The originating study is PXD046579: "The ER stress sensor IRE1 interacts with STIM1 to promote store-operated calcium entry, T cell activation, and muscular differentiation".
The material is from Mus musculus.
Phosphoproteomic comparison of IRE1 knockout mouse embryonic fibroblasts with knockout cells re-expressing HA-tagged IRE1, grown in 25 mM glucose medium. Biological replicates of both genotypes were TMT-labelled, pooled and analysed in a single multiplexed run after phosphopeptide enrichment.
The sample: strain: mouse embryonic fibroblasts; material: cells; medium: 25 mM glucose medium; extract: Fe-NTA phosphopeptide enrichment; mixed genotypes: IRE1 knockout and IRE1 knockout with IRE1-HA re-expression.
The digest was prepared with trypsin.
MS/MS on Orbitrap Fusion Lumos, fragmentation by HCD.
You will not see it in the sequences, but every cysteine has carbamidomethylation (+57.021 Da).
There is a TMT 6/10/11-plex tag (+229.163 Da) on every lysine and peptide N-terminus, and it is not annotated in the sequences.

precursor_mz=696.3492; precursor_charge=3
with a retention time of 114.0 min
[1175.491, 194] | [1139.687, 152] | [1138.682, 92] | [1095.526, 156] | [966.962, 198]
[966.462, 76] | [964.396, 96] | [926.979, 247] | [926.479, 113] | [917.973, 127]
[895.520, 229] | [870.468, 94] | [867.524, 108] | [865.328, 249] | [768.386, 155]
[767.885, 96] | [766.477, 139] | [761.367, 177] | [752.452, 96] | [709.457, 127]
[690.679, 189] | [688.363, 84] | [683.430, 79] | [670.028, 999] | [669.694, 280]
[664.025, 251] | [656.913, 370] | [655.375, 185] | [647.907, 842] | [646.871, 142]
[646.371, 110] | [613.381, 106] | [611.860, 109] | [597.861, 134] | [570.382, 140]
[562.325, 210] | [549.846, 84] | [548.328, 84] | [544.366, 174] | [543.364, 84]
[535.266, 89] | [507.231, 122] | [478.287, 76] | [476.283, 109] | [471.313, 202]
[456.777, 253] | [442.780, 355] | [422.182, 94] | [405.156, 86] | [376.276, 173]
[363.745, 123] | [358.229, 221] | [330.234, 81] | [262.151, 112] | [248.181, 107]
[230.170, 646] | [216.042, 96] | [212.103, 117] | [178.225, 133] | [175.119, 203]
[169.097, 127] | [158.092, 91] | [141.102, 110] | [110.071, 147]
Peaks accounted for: 158.092 y1-NH3+; 175.119 y1+; 216.042 imm Y(ph); 230.170 cleaved tag; 262.151 y2+; 330.234 a1+; 358.229 b1+; 363.745 b4++; 405.156 y3-NH3+; 422.182 y3+; 456.777 b6++; 471.313 b2+; 535.266 y4+; 562.325 b8++; 570.382 b3+; 611.860 b9++; 646.371 b10-H2O++; 646.871 b10-H2O++ isotope; 655.375 b10++; 690.679 precursor-NH3+++; 709.457 b4-NH3+; 766.477 b5-NH3+; 767.885 b11-H2O++; 768.386 b11-H2O++ isotope; 865.328 y6+; 895.520 b6-NH3+; 964.396 y7+; 1175.491 y9+
Likeliest peptide: QLVRGEPNVSY(ph)ICSR
Assignment confidence: 98%
PTMs: phosphorylation on Y11; Molecular formula: C83[13C]4H145N25[15N]O29PS; Calculated mass: 2086.0234 Da; Matched intensity: 41%; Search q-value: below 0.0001; Observed mass: 2086.026 Da